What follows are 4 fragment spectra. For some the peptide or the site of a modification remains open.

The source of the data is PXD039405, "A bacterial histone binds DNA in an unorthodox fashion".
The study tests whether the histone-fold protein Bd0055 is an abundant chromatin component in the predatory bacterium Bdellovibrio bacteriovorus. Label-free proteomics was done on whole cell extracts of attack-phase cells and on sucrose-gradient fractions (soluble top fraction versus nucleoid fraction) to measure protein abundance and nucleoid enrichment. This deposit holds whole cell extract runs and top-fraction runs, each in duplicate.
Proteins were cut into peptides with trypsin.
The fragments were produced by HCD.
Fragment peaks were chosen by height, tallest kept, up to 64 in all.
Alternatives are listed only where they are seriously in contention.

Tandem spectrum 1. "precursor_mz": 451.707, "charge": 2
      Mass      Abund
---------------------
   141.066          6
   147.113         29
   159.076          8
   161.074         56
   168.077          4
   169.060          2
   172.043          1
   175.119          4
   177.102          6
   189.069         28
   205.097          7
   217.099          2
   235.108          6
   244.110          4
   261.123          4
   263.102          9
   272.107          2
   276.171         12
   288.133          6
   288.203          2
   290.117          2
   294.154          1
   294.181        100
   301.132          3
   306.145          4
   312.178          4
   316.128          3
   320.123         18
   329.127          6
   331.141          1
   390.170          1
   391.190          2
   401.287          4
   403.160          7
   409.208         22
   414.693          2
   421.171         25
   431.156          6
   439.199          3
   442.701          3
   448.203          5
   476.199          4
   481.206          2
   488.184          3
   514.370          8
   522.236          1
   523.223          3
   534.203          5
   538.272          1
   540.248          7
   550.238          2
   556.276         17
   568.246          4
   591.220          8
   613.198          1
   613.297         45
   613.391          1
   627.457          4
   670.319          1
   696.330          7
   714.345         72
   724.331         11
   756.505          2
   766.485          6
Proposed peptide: GMTGFDFK
Posterior probability: 99%
Modified residues: none; Bond coverage: 6 of 7; Protein match: Large ribosomal subunit protein uL2 (rplB, Q6MJ17); Taxon: Bdellovibrio bacteriovorus; Stretches of unproven order: G1-M2
Assignments: 147.11 is y1; 294.18 is y2; 409.21 is y3; 556.28 is y4; 613.30 is y5; 714.35 is y6; 189.07 is b2; 290.12 is b3; 276.17 is y2-H2O; 696.33 is y6-H2O; 272.11 is b3-H2O; 329.13 is b4-H2O; 476.20 is b5-H2O; 591.22 is b6-H2O; 161.07 is a2; 442.70 is prec-H2O 2+; 141.07 is TG-H2O internal; 159.08 is TG internal; 177.10 is GF-CO internal; 205.10 is GF internal; 235.11 is FD-CO internal; 263.10 is FD internal; 288.13 is TGF-H2O internal; 306.15 is TGF internal; 320.12 is GFD internal; 421.17 is TGFD internal

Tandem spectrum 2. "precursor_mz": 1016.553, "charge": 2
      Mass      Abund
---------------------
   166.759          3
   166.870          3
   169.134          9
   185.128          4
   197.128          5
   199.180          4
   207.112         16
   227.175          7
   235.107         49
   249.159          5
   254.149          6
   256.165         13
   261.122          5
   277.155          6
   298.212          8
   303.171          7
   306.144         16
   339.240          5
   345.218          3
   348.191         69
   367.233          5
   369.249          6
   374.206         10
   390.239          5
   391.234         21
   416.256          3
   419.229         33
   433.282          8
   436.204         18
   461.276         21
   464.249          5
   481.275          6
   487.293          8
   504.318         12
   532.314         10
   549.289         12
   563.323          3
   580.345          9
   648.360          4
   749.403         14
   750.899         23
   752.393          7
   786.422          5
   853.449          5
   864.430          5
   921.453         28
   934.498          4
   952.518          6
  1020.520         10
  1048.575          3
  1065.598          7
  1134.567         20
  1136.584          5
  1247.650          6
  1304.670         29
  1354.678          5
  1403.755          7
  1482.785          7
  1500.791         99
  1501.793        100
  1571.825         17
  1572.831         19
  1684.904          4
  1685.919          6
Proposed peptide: AYILAPVGLNVGDTVISSDK
Posterior probability: 50%
Also possible: AYIIAPVGLNVGDTVLSSDK, probability 50%
Mass alone cannot separate the I and L versions.
Assignments for the first candidate: 436.20 is y4; 549.29 is y5; 648.36 is y6; 749.40 is y7; 864.43 is y8; 921.45 is y9; 1020.52 is y10; 1134.57 is y11; 1247.65 is y12; 1304.67 is y13; 1500.79 is y15; 750.90 is y15 2+; 1571.83 is y16; 786.42 is y16 2+; 1684.90 is y17; 235.11 is b2; 348.19 is b3; 461.28 is b4; 532.31 is b5; 1482.79 is y15-H2O; 207.11 is a2; 433.28 is a4; 504.32 is a5; 169.13 is PV-CO internal; 185.13 is LA internal; 197.13 is PV internal; 199.18 is IL-CO internal; 227.18 is IL internal; 249.16 is YI-CO internal; 254.15 is PVG internal; 277.16 is YI internal; 298.21 is ILA internal; 367.23 is PVGL internal; 390.24 is YIL internal; 481.28 is PVGLN internal; 580.35 is PVGLNV internal; 1501.79 is y15 13C; 1572.83 is y16 13C; 1685.92 is y17 13C

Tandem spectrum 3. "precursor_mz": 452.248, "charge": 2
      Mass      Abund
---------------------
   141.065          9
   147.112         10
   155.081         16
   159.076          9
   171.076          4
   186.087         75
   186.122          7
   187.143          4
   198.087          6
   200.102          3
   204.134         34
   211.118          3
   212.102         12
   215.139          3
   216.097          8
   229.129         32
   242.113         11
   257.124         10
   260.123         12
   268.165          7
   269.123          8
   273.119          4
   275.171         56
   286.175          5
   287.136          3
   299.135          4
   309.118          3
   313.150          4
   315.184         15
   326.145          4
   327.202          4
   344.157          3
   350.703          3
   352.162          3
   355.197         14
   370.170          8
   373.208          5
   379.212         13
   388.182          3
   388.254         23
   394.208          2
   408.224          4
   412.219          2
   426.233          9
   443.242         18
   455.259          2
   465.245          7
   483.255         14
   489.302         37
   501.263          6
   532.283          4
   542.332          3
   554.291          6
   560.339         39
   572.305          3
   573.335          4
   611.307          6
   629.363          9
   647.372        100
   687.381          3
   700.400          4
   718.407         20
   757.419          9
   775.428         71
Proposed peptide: GAGASATLAGK
Posterior probability: 99%
Modified residues: none; Bond coverage: 9 of 10; Protein match: Large ribosomal subunit protein uL2 (rplB, Q6MJ17); Taxon: Bdellovibrio bacteriovorus; Stretches of unproven order: G1-A2
Assignments: 147.11 is y1; 204.13 is y2; 275.17 is y3; 388.25 is y4; 489.30 is y5; 560.34 is y6; 647.37 is y7; 718.41 is y8; 775.43 is y9; 186.09 is b3; 257.12 is b4; 344.16 is b5; 186.12 is y2-H2O; 542.33 is y6-H2O; 629.36 is y7-H2O; 315.18 is y7-H2O 2+; 700.40 is y8-H2O; 350.70 is y8-H2O 2+; 757.42 is y9-H2O; 379.21 is y9-H2O 2+; 326.15 is b5-H2O; 611.31 is b8-H2O; 229.13 is a4; 443.24 is prec-H2O 2+; 141.07 is AS-H2O internal; 159.08 is AS internal; 187.14 is TL-CO internal; 198.09 is GAS-H2O internal; 200.10 is AGA internal; 215.14 is TL internal; 216.10 is GAS internal; 242.11 is SAT-H2O internal; 260.12 is SAT internal; 268.17 is ATL-H2O internal; 286.18 is ATL internal; 287.14 is AGAS internal; 373.21 is SATL internal

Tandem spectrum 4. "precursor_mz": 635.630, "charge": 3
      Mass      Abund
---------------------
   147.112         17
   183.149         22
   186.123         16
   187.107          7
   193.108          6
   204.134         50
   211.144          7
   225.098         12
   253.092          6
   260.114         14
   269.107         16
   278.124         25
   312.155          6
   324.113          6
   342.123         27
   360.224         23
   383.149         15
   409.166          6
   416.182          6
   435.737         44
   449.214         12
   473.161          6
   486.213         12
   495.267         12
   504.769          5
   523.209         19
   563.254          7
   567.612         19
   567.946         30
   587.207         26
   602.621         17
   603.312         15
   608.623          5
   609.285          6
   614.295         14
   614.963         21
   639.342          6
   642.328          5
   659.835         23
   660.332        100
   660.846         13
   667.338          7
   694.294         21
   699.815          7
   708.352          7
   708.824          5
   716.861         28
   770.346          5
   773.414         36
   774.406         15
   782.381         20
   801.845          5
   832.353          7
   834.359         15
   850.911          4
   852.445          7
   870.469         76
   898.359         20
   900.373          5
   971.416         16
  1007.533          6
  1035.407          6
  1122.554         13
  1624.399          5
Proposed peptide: GM[Oxidation]HMNPVDHPLGGGEGVGK
Posterior probability: 99%
Modified residues: oxidation on M2; Bond coverage: 14 of 18; Protein match: Large ribosomal subunit protein uL2 (rplB, Q6MJ17); Taxon: Bdellovibrio bacteriovorus; Stretches of unproven order: G1-M2, P6-V7, G13-E15
Assignments: 147.11 is y1; 204.13 is y2; 360.22 is y4; 603.31 is y7; 660.33 is y8; 773.41 is y9; 870.47 is y10; 435.74 is y10 2+; 1007.53 is y11; 1122.55 is y12; 659.84 is y14 2+; 716.86 is y15 2+; 782.38 is y16 2+; 850.91 is y17 2+; 567.61 is y17 3+; 342.12 is b3; 473.16 is b4; 587.21 is b5; 898.36 is b8; 1035.41 is b9; 801.85 is b16 2+; 186.12 is y2-H2O; 187.11 is y2-NH3; 642.33 is y8-H2O; 495.27 is y11-H2O 2+; 708.35 is y15-NH3 2+; 278.12 is b3-CH4SO; 324.11 is b3-H2O; 409.17 is b4-CH4SO; 523.21 is b5-CH4SO; 834.36 is b8-CH4SO; 971.42 is b9-CH4SO; 699.82 is b14-H2O 2+; 614.30 is prec-CH4SO 3+; 183.15 is PL-CO internal; 211.14 is PL internal; 225.10 is DH-CO internal; 253.09 is DH internal; 269.11 is HM internal; 312.16 is PVD internal; 383.15 is HMN internal; 449.21 is PVDH internal; 567.95 is y17 3+ 13C